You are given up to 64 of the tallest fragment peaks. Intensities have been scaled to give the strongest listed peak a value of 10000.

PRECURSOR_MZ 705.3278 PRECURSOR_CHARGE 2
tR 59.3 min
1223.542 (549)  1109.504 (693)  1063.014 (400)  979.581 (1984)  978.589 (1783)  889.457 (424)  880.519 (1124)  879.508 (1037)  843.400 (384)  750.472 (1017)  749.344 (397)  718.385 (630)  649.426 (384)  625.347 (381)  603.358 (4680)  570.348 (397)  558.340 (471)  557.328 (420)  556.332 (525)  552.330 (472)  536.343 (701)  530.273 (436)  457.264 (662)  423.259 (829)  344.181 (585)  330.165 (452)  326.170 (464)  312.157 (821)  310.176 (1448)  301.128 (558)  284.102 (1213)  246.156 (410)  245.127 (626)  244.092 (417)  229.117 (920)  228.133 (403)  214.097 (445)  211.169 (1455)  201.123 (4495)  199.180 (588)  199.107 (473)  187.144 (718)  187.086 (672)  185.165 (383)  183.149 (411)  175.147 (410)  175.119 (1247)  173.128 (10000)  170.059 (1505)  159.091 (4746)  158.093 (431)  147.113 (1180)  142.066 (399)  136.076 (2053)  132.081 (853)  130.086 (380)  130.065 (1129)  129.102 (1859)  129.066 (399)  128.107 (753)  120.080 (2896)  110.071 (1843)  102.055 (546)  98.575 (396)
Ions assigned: 102.055 = imm. E, 120.080 = imm. F, 158.093 = y1-17, 159.091 = imm. W, 175.119 = y1, 246.156 = y2, 284.102 = b2-17, 301.128 = b2, 603.358 = y5, 718.385 = y6
Matches:
* WNEFDDPFLAR, probability 0.99
Mods: none
Formula: C66H88N16O19
Monoisotopic mass: 1408.6412 Da
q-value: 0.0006
From protein: Pachytene checkpoint protein 2 homolog (TRIP13, E2R222)
Position in protein: 58-68
Protein's organism: Canis lupus
Measured neutral mass: 1408.641 Da

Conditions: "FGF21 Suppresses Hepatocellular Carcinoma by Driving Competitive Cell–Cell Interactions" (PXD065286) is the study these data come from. In terms of species, the sample is from Canis lupus familiaris. The enzyme used for digestion was trypsin. The mass spectrometer used for acquisition was Q Exactive.